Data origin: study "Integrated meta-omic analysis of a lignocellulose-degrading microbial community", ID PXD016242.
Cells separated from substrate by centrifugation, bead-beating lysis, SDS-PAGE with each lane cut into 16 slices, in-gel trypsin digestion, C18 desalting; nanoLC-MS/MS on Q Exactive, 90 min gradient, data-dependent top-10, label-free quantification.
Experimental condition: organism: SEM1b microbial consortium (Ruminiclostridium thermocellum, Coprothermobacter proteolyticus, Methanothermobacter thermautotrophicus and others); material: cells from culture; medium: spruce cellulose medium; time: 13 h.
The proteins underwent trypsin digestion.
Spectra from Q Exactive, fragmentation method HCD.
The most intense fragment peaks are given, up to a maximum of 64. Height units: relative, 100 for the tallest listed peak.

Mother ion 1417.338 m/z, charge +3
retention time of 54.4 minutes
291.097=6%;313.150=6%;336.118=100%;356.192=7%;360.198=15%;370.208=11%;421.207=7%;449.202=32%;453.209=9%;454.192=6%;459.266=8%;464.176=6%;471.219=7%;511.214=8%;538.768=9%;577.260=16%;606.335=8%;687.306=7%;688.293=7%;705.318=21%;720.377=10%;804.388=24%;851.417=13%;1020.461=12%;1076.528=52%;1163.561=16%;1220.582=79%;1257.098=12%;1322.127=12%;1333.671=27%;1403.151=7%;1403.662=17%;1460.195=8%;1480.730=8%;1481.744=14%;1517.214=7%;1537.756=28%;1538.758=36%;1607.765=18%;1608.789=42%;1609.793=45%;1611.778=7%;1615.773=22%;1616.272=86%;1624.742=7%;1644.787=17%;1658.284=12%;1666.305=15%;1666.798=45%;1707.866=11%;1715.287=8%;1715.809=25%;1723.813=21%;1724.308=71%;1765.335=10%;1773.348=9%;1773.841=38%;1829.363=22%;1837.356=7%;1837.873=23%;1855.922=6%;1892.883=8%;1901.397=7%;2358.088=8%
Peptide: DGYIQQVDTPTNLYERPC[+57.0215]NMFVAGFIGSPQMNFVNAR
Assignment confidence: 0.99
Modified residues: carbamidomethylation on C18
Share of listed intensity explained: 73%
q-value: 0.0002
Protein: ABC transporter related protein (Cthe_1862, A3DGK4)
Fragment ions: 336.118 is b3, 1220.582 is y11, 1724.308 is y30++ iso1, 1076.528 is y9, 1609.793 is y15 iso1, 1608.789 is y15, 1773.841 is y31++ iso1, 1538.758 is y14 iso1, 449.202 is b4, 1537.756 is y14, 1333.671 is y12, 804.388 is b7, 1837.873 is y32++ iso1, 1615.773 is y28++, 705.318 is b6, 1723.813 is y30++, 1403.662 is y24++ iso1, 577.260 is b5, 1163.561 is y10, 360.198 is y3, 1481.744 is y13 iso1, 851.417 is y7, 1020.461 is b9, 1257.098 is y22++, 370.208 is internal IQQ, 1707.866 is y16, 720.377 is y6, 538.768 is y9++, 1773.348 is y31++, 1480.730 is y13, 1715.287 is y30-NH3++, 606.335 is y5, 459.266 is y4, 1892.883 is y33-NH3++, 1403.151 is y24++, 1837.356 is y32++, 356.192 is internal QQV, 687.306 is b6-H2O, 421.207 is a4, 688.293 is b6-NH3, 1901.397 is y33++, 471.219 is internal QQVD, 313.150 is internal PTN